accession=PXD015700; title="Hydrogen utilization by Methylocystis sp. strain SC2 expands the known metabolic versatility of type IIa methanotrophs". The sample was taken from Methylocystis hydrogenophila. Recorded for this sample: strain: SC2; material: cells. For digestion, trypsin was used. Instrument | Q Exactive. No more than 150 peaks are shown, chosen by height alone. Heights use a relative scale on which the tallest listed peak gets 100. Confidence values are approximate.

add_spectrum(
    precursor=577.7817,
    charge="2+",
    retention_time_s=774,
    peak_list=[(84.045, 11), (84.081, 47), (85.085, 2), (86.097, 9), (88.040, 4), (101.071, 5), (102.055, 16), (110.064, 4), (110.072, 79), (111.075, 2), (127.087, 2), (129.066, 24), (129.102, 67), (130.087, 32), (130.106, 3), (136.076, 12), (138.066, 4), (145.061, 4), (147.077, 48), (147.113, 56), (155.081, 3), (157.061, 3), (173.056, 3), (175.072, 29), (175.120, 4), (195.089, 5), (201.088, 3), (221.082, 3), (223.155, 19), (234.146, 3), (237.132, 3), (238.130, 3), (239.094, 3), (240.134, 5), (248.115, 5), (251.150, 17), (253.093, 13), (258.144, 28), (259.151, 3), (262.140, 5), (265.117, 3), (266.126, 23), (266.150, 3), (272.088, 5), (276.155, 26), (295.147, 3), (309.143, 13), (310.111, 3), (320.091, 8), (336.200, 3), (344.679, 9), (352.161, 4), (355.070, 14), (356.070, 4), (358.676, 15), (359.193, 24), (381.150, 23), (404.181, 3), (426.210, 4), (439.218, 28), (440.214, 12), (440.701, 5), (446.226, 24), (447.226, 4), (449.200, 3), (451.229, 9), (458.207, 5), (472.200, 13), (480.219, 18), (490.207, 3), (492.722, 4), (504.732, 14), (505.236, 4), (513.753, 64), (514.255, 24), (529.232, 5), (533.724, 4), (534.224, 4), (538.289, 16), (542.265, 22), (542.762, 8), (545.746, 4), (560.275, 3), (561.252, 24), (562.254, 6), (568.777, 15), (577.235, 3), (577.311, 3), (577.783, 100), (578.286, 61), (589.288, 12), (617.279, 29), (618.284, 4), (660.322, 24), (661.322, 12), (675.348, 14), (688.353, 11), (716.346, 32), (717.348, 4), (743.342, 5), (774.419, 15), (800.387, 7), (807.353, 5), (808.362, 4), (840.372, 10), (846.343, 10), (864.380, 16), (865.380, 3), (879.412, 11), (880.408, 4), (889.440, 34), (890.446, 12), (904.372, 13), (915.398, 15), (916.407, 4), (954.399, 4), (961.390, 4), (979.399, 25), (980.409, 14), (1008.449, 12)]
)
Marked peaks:
147.113  y1 +K
276.155  y2 +E
439.218  y3 +Y
538.289  y4 +V
675.348  y5 +H
774.419  y6 +V
889.440  y7 +D
513.753  y8(2+) +H
542.265  y9(2+) +G
129.066  b2 +AG
266.126  b3 +H
381.150  b4 +D
480.219  b5 +V
617.279  b6 +H
309.143  b6(2+)
716.346  b7 +V
358.676  b7(2+)
879.412  b8 +Y
440.214  b8(2+)
1008.449  b9 +E
504.732  b9(2+)
129.102  y1-H2O
130.087  y1-NH3
258.144  y2-H2O
248.115  b3-H2O
101.071  a2
238.130  a3
589.288  a6
688.353  a7
568.777  precursor-H2O(2+)
577.783  precursor(2+)
195.089  int. GH
253.093  int. HD
352.161  int. HDV
451.229  int. DVHV
84.045  imm E-H2O
84.081  imm K-NH3
88.040  imm D
102.055  imm E
110.072  imm H
136.076  imm Y
85.085  imm K-NH3 iso1
111.075  imm H iso1
130.106  y1-H2O iso1
505.236  b9(2+) iso1
514.255  y8(2+) iso1
542.762  y9(2+) iso1
578.286  precursor(2+) iso1
618.284  b6 iso1
717.348  b7 iso1
880.408  b8 iso1
890.446  y7 iso1
Candidate: AGHDVHVYEK
Probability: 0.99
Other candidates: none
Formula: C51H75N15O16; Calculated mass: 1153.5516 Da; Intensity explained: 67%